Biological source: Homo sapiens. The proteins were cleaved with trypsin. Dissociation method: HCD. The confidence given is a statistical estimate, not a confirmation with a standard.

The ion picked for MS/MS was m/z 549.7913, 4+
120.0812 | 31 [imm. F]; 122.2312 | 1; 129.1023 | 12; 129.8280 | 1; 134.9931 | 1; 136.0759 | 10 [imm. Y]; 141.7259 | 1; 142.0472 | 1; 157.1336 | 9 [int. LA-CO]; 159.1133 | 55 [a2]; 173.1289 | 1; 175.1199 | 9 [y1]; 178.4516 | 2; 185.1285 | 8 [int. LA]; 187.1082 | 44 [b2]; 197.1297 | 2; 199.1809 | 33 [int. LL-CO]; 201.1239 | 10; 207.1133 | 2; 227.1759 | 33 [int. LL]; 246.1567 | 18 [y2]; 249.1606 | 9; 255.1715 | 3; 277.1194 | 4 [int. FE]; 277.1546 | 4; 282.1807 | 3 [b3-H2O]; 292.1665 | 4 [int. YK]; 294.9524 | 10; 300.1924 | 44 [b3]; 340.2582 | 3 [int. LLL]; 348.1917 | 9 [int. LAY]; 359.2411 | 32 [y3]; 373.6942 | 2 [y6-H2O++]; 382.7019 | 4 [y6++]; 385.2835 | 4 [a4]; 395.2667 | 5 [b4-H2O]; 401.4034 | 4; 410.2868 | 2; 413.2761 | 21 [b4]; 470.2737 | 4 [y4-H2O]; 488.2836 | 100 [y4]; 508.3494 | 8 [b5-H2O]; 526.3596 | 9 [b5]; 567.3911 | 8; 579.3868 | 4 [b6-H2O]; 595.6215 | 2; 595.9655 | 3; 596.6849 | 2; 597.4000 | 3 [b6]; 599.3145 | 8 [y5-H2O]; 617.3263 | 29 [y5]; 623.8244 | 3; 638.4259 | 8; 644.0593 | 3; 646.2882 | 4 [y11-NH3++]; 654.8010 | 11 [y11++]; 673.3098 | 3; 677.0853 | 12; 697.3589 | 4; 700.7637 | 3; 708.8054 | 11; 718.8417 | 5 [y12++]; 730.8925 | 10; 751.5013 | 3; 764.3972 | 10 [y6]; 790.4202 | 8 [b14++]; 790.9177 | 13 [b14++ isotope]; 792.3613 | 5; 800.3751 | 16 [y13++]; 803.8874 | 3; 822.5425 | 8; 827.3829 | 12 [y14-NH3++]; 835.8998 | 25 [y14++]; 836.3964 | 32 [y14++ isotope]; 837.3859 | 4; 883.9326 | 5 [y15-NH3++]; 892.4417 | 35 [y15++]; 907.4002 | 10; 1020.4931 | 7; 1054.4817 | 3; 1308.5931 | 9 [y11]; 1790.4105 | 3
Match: SVLLLAYKPM[Oxidation]EGNFEEIAR [firm, 99%]
Modifications: oxidation on M10; Calculated mass: 2195.1296 Da; Error: +2.9 ppm; Protein match: DNA damage-binding protein 1 (DDB1, Q16531); Protein's organism: Homo sapiens